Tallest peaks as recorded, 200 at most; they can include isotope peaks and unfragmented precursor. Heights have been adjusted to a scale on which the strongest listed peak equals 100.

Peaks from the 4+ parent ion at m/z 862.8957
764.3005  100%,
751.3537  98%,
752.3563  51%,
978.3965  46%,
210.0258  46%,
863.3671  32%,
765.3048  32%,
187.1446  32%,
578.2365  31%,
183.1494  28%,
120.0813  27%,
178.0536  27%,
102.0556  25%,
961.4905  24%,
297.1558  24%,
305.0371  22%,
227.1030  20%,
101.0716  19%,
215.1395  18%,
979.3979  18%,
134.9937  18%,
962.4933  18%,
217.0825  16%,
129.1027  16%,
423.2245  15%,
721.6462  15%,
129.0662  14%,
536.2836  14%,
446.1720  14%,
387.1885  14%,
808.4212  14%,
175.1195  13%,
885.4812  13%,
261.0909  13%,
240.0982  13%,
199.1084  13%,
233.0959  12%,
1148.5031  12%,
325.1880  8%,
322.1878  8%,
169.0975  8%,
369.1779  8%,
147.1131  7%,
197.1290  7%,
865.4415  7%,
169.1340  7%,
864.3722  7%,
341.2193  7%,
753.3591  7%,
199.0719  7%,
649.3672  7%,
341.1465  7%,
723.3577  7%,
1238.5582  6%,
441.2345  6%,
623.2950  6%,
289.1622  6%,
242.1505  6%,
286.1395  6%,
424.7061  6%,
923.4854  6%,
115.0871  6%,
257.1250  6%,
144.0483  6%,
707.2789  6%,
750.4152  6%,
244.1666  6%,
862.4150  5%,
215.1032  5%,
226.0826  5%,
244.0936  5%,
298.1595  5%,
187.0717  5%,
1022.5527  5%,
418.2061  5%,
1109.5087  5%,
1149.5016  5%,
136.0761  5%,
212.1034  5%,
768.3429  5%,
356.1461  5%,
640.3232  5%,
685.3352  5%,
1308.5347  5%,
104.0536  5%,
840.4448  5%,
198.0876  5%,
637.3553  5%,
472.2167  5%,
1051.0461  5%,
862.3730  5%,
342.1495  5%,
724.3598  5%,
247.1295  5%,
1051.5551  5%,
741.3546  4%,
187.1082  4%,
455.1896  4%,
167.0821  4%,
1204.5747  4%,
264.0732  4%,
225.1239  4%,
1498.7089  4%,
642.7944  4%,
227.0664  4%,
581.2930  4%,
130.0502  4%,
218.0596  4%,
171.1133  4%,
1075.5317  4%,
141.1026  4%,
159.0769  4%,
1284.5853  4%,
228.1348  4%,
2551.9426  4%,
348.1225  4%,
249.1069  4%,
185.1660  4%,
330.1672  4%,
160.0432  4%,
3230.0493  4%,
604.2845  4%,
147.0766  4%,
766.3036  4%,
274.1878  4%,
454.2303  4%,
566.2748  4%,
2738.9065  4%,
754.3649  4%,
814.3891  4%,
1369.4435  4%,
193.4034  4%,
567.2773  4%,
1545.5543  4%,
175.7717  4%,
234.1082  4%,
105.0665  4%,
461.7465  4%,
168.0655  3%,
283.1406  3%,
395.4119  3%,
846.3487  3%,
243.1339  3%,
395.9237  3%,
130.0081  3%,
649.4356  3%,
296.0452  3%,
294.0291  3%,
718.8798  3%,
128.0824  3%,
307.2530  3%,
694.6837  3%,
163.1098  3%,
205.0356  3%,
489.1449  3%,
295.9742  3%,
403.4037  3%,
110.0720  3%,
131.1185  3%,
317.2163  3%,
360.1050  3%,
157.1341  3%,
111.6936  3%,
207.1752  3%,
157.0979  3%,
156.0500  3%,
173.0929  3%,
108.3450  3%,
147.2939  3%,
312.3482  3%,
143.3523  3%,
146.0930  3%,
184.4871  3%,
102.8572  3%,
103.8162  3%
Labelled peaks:
mz,ion
175.12,y1
289.16,y2
418.21,y3
578.24,y4
707.28,y5
764.30,y6
978.40,y8
1148.50,y10
1308.53,y11
215.14,b2
441.23,b4
637.36,b6
923.49,b9
1022.55,b10
1498.71,b14
846.35,y7-NH3
197.13,b2-H2O
423.22,b4-H2O
187.14,a2
286.14,int. GLD
348.12,int. SME
446.17,int. C[Carbamidomethyl]GLD
581.29,int. PEPVGT
101.07,immonium Q
102.06,immonium E
104.05,immonium M
765.30,y6 13C
766.30,y6 13C2
979.40,y8 13C
1149.50,y10 13C
Peptide matches:
* TLPEPVGTQVSMEEIQNESAC[Carbamidomethyl]GLDVGEC[Carbamidomethyl]ENR (probable)
Mods: carbamidomethylation on C21 and carbamidomethylation on C28 | Monoisotopic mass: 3447.5228 Da | Matched intensity: 29% | Protein: Cip1-interacting zinc finger protein (CIZ1, Q9ULV3) | Position in protein: 504-534 | Organism: Homo sapiens

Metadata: Sampled organism(s): Homo sapiens. Peptides were produced with trypsin as the protease. Fragmentation used: HCD.